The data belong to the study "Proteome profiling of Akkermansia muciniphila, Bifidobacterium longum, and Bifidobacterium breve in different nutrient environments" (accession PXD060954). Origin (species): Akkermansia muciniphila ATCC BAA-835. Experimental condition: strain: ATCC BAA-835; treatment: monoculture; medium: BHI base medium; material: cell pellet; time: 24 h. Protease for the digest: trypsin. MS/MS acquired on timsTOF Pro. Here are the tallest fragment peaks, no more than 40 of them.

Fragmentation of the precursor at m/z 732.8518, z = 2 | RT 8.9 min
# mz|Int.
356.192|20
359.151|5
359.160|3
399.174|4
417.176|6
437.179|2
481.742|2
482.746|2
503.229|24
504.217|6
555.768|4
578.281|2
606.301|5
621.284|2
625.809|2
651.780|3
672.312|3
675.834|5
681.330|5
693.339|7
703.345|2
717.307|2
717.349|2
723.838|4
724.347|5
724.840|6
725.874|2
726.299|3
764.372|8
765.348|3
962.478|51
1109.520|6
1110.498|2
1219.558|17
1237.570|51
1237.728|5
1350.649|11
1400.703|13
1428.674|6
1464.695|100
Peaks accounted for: 356.19 [b3], 481.74 [y10(2+)], 503.23 [b4], 606.30 [y6], 675.83 [y13(2+)], 693.34 [y7], 723.84 [prec-H2O(2+)], 724.35 [prec-NH3(2+)], 764.37 [y8], 962.48 [y10], 1109.52 [y11], 1219.56 [y12-H2O], 1237.57 [y12], 1350.65 [y13], 1464.70 [prec]
Call: NIQM[Oxidation]PTASSSGEVK
Confidence in the match: 99%
Modified residues: oxidation on M4 | Elemental formula: C59H101N17O24S | Calculated monoisotopic mass: 1463.6926 Da | Explained intensity: 77% | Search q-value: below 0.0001 | Order taken from the database: P5-T6, S9-K14